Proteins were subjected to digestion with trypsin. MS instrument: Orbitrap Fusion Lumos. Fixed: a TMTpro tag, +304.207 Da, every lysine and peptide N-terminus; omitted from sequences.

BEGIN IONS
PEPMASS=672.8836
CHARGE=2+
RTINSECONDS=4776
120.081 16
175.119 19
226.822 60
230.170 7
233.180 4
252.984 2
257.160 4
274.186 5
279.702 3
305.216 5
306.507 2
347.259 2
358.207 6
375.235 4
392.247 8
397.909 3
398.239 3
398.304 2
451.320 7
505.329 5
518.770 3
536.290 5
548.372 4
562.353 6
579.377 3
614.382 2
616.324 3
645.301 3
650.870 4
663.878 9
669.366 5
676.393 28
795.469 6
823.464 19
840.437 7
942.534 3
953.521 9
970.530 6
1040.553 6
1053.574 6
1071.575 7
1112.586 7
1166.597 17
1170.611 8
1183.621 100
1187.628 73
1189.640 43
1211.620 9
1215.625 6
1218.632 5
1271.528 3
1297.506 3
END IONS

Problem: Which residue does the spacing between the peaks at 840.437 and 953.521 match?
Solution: Gap 113.084: leucine or isoleucine (L/I), residue mass 113.084.

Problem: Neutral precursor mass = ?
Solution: From (m/z − 1.00728) × 2 we get 1343.753 Da.

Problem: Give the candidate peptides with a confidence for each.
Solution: SLGNFFTVR
Confidence: 0.99
Close rivals: none

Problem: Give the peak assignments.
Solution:
676.393	b4
175.119	y1
823.464	b5
120.081	immonium F
953.521	y8
663.878	precursor-H2O++
392.247	b1
840.437	y7
1071.575	b7
970.530	b6
358.207	y3-NH3
562.353	b3
1053.574	b7-H2O
795.469	a5
305.216	intact tag
505.329	b2
669.366	y5
274.186	y2
375.235	y3
257.160	y2-NH3
942.534	a6

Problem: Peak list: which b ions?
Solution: b1, b2, b3, b4, b5, b6 and b7.

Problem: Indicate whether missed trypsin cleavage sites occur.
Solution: None present.

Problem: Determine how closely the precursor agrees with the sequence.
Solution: We calculate m/z 672.8834, so the error is +0.3 ppm.